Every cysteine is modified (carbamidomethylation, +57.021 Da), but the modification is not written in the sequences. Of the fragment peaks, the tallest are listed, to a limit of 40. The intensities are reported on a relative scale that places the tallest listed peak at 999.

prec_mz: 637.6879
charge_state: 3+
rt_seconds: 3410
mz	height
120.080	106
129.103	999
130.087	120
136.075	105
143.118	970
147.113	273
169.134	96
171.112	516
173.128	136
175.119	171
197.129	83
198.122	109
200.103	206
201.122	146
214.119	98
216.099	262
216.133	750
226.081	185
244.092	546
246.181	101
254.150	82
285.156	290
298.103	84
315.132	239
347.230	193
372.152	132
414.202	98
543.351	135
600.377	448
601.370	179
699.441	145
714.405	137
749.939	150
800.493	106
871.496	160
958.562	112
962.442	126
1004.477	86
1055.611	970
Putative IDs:
1. AVNEAGVSKPSATVGPVTVK [very high, 99%]
Modifications: none; Molecular formula: C83H143N23O28; Error: -2.8 ppm; Intensity explained: 85%; Precursor neutral mass: 1910.042 Da; Residues the ladder does not order: A1-V2, A5-K9, S11-A12, P16-V17
Fragment matches:
m/z 147.113: y_1 +K
m/z 246.181: y_2 +V
m/z 347.230: y_3 +T
m/z 543.351: y_5 +PV
m/z 600.377: y_6 +G
m/z 699.441: y_7 +V
m/z 800.493: y_8 +T
m/z 958.562: y_10 +SA
m/z 1055.611: y_11 +P
m/z 171.112: b_2 +AV
m/z 285.156: b_3 +N
m/z 414.202: b_4 +E
m/z 129.103: y_1-H2O
m/z 130.087: y_1-NH3
m/z 143.118: a_2
m/z 169.134: int(PV-CO)
m/z 173.128: int(TV-CO)
m/z 197.129: int(PV)
m/z 198.122: int(SK-H2O)
m/z 201.122: int(TV)
m/z 214.119: int(VN)
m/z 216.099: int(NE-CO)
m/z 216.133: int(SK)
m/z 226.081: int(NE-H2O)
m/z 244.092: int(NE)
m/z 254.150: int(VGP)
m/z 315.132: int(NEA)
m/z 372.152: int(NEAG)

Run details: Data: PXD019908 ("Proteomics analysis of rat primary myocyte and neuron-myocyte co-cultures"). Material from Rattus norvegicus was analysed. Recorded for this sample: material: neonatal cardiomyocyte and sympathetic neuron co-culture cells; treatment: co-culture with sympathetic stellate neurons. Proteins were cut into peptides with trypsin. Acquired on Q Exactive.